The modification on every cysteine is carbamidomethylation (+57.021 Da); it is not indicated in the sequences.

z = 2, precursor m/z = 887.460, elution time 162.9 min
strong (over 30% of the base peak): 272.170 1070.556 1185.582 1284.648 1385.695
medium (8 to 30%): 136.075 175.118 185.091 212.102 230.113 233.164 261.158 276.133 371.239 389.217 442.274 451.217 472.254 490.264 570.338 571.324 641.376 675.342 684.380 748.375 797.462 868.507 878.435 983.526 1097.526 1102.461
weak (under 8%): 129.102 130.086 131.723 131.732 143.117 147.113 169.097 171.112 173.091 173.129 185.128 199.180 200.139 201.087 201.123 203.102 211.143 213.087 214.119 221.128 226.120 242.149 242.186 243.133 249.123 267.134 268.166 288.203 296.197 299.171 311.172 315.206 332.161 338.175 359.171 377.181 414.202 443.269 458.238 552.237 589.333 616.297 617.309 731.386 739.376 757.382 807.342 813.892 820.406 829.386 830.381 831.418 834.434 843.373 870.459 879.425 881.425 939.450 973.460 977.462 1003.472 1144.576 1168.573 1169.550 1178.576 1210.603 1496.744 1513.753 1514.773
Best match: LFQTVDSDALNQAVPR
Confidence: secure, 99%
Modifications: none
Calculated mass: 1772.9057 Da
Explained intensity: 69%
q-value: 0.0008
Observed mass: 1772.905 Da
Termini: one end was not made by the enzyme
Stretches of unproven order: L1-F2
Ion assignments: internal AV-CO (143.12) | internal AV (171.11) | internal TV-CO (173.13) | y1+ (175.12) | internal AL (185.13) | internal TV (201.12) | internal QT-H2O (212.10) | internal QT (230.11) | a2+ (233.16) | b2+ (261.16) | internal AVP (268.17) | y2+ (272.17) | internal FQ (276.13) | internal ALN (299.17) | internal FQT-H2O (359.17) | y3+ (371.24) | internal FQT (377.18) | b3+ (389.22) | y4+ (442.27) | b4-H2O+ (472.25) | b4+ (490.26) | y5+ (570.34) | b5-H2O+ (571.32) | b5+ (589.33) | y6+ (684.38) | y14-H2O++ (748.38) | y14++ (757.38) | y7+ (797.46) | y8+ (868.51) | b9+ (977.46) | y9+ (983.53) | y10+ (1070.56) | y11+ (1185.58) | y12+ (1284.65) | y13+ (1385.70) | y14-NH3+ (1496.74) | y14+ (1513.75)

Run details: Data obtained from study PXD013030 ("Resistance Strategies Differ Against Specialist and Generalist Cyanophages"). Conditions of this sample: organism: Synechococcus; treatment: cyanophage infection. The digest was prepared with trypsin. Fragment spectra were generated by HCD and measured on Q Exactive.